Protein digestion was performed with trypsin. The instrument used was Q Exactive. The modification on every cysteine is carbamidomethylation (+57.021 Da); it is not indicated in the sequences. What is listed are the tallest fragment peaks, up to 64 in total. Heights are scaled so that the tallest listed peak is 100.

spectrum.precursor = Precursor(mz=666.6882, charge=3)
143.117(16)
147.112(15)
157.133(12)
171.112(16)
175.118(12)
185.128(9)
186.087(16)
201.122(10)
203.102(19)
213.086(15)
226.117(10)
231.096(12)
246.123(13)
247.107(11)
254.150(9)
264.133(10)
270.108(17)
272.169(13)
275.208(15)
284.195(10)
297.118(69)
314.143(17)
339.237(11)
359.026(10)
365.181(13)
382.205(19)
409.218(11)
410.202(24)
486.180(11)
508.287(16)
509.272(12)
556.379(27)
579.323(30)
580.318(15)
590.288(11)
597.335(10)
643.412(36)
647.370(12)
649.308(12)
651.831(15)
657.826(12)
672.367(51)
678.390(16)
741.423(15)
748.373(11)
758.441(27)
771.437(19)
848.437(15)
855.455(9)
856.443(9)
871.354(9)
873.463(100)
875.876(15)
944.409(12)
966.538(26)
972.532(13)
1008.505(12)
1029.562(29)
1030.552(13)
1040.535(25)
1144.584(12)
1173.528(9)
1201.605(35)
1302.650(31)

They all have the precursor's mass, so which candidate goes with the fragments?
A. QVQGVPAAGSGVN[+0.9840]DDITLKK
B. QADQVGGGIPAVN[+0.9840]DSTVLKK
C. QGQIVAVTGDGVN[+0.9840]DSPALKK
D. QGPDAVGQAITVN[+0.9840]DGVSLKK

Which one? C, QGQIVAVTGDGVN[+0.9840]DSPALKK. How many b and y ions does each candidate match? 2 for A, 2 for B, 15 for C and 3 for D.

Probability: 99%
Interpreted peaks: 143.117 is internal VA-CO; 147.112 is y1; 157.133 is internal AL-CO; 171.112 is internal VA; 185.128 is internal AL; 186.087 is b2; 201.122 is internal VT; 275.208 is y2; 284.195 is internal IVA; 297.118 is b3-NH3; 314.143 is b3; 409.218 is b4-H2O; 410.202 is b4-NH3; 508.287 is b5-H2O; 509.272 is b5-NH3; 556.379 is y5; 579.323 is b6-H2O; 597.335 is b6; 643.412 is y6; 651.831 is y13^2+; 678.390 is b7-H2O; 741.423 is y7-NH3; 758.441 is y7; 855.455 is y8-H2O; 856.443 is y8-NH3; 873.463 is y8; 972.532 is y9; 1008.505 is b11-H2O; 1029.562 is y10; 1144.584 is y11; 1201.605 is y12; 1302.650 is y13